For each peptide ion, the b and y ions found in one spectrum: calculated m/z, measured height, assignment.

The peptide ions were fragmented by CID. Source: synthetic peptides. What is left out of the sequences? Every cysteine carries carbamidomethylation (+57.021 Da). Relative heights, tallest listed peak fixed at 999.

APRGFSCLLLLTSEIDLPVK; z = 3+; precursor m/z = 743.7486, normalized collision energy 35
246.181: 2 (y2)
265.148: 1 (b5(2+))
286.176: 1 (y5(2+))
325.198: 4 (b3)
342.718: 1 (y6(2+))
343.234: 79 (y3)
382.220: 1 (b4)
407.239: 1 (y7(2+))
445.221: 6 (b8(2+))
456.318: 65 (y4)
501.763: 14 (b9(2+))
529.288: 4 (b5)
558.305: 34 (b10(2+))
571.345: 999 (y5)
614.847: 44 (b11(2+))
616.320: 10 (b6)
665.371: 46 (b12(2+))
684.429: 47 (y6)
708.887: 37 (b13(2+))
727.447: 16 (y13(2+))
773.408: 53 (b14(2+))
776.351: 4 (b7)
813.472: 28 (y7)
829.950: 56 (b15(2+))
850.979: 5 (y15(2+))
887.464: 218 (b16(2+))
889.435: 11 (b8)
900.504: 41 (y8)
924.513: 3 (y16(2+))
944.006: 397 (b17(2+))
992.532: 14 (b18(2+))
1001.551: 48 (y9)
1002.519: 34 (b9)
1031.074: 4 (y18(2+))
1042.066: 149 (b19(2+))
1079.601: 1 (y19(2+))
1114.635: 14 (y10)
1115.603: 16 (b10)
1227.719: 5 (y11)
1228.687: 4 (b11)
1340.804: 1 (y12)
1545.809: 1 (b14)

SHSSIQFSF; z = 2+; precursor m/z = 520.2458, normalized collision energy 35
166.086: 310 (y1)
200.085: 8 (b4(2+))
225.098: 14 (b2)
253.118: 437 (y2)
312.130: 8 (b3)
320.656: 7 (b6(2+))
394.190: 79 (b7(2+))
399.162: 19 (b4)
400.187: 368 (y3)
437.706: 999 (b8(2+))
512.246: 143 (b5)
528.245: 59 (y4)
640.305: 526 (b6)
641.329: 118 (y5)
728.361: 18 (y6)
787.373: 596 (b7)
815.393: 14 (y7)
874.405: 563 (b8)

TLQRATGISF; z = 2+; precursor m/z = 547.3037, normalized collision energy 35
166.086: 153 (y1)
215.139: 75 (b2)
253.118: 633 (y2)
336.195: 2 (b6(2+))
343.198: 16 (b3)
364.706: 21 (b7(2+))
366.202: 23 (y3)
376.208: 3 (y7(2+))
421.248: 90 (b8(2+))
423.224: 124 (y4)
440.238: 96 (y8(2+))
464.764: 422 (b9(2+))
496.780: 19 (y9(2+))
499.299: 60 (b4)
524.271: 169 (y5)
570.336: 84 (b5)
595.309: 31 (y6)
671.383: 235 (b6)
728.405: 66 (b7)
751.410: 59 (y7)
841.489: 999 (b8)
879.468: 181 (y8)
928.521: 158 (b9)
992.552: 2 (y9)

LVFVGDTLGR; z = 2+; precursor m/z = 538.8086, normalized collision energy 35
175.119: 6 (y1)
213.160: 228 (b2)
232.140: 49 (y2)
281.153: 1 (y5(2+))
345.224: 28 (y3)
359.198: 2 (y7(2+))
360.228: 255 (b3)
432.732: 567 (y8(2+))
446.272: 51 (y4)
459.297: 271 (b4)
482.267: 19 (y9(2+))
516.318: 68 (b5)
561.299: 115 (y5)
618.321: 861 (y6)
631.345: 26 (b6)
717.389: 328 (y7)
732.393: 21 (b7)
845.477: 50 (b8)
864.457: 999 (y8)
902.498: 18 (b9)
963.526: 10 (y9)

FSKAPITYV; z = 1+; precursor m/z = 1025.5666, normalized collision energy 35
363.203: 37 (b3)
382.197: 43 (y3)
434.240: 137 (b4)
495.281: 13 (y4)
531.293: 19 (b5)
592.334: 999 (y5)
644.377: 270 (b6)
663.371: 330 (y6)
745.424: 366 (b7)
791.466: 280 (y7)
878.498: 30 (y8)
908.488: 990 (b8)